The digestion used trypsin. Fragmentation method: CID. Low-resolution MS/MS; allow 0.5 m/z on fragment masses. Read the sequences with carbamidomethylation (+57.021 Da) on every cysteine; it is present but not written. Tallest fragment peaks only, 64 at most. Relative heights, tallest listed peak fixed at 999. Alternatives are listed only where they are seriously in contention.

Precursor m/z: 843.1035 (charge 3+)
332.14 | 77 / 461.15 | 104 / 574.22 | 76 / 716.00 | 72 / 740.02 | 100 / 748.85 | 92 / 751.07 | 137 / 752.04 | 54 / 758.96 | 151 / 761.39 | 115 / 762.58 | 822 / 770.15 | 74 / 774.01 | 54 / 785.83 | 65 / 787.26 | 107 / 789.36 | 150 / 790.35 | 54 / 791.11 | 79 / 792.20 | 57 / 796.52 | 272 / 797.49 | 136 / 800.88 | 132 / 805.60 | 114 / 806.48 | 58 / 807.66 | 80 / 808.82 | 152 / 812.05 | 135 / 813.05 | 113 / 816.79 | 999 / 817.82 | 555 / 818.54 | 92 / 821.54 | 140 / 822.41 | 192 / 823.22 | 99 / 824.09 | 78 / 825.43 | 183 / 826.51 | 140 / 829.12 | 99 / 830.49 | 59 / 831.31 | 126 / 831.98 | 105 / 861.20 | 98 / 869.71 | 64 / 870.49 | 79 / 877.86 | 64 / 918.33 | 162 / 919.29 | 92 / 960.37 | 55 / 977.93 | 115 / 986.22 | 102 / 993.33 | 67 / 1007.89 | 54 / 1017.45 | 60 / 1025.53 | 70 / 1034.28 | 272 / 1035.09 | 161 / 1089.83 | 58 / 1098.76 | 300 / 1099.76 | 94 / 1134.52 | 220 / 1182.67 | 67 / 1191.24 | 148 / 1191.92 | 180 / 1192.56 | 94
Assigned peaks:
* 332.14 = y3
* 461.15 = y4
* 574.22 = y5
* 789.36 = y7
* 918.33 = y8
* 831.31 = y15(2+)
* 748.85 = b14(2+)
* 805.60 = b15(2+)
* 977.93 = b18(2+)
* 1034.28 = b19(2+)
* 1098.76 = b20(2+)
* 1134.52 = b21(2+)
* 1191.24 = b22(2+)
* 740.02 = b14-18(2+)
* 796.52 = b15-18(2+)
* 790.35 = y7 M+1
* 919.29 = y8 M+1
Candidates, best first:
#1 AYFLDGSLLKETGTLESQLEANK, firm
Modifications: none
Chemical formula: C112H179N27O39
Precursor error: +1.3 ppm
Share of listed intensity explained: 27%
Bonds covered: 9 of 22
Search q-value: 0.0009